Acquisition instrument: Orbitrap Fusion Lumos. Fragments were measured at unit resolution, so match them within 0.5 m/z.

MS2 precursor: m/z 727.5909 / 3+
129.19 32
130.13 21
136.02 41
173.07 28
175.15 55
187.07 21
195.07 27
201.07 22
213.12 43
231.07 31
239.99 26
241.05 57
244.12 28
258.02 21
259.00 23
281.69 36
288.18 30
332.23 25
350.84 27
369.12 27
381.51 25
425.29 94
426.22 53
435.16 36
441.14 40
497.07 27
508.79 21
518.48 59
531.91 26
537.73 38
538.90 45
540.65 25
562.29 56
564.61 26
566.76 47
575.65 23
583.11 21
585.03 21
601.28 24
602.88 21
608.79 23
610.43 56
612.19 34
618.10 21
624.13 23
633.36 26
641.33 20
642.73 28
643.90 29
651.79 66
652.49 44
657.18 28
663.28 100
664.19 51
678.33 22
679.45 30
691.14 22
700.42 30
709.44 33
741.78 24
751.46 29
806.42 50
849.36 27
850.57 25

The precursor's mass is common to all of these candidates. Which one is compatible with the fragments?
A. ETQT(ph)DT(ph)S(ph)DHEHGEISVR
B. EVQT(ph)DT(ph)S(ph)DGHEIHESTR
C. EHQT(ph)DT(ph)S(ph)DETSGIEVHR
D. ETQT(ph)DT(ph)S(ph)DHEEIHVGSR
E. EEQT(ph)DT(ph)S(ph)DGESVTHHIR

Choose E, EEQT(ph)DT(ph)S(ph)DGESVTHHIR. The b and y ions that match come to 5 for A, 2 for B, 4 for C, 4 for D and 13 for E.

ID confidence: 95%
Annotated peaks: 175.15 [y1] | 213.12 [y3^2] | 231.07 [a2] | 241.05 [b2-18] | 259.00 [b2] | 281.69 [y4^2] | 288.18 [y2] | 332.23 [y5^2] | 369.12 [b3-18] | 425.29 [y3] | 518.48 [y9^2] | 538.90 [y13^3] | 562.29 [y4] | 564.61 [b8-18^2] | 575.65 [y10^2] | 610.43 [y11-98^2] | 663.28 [y5] | 664.19 [y5 M+1] | 849.36 [y7]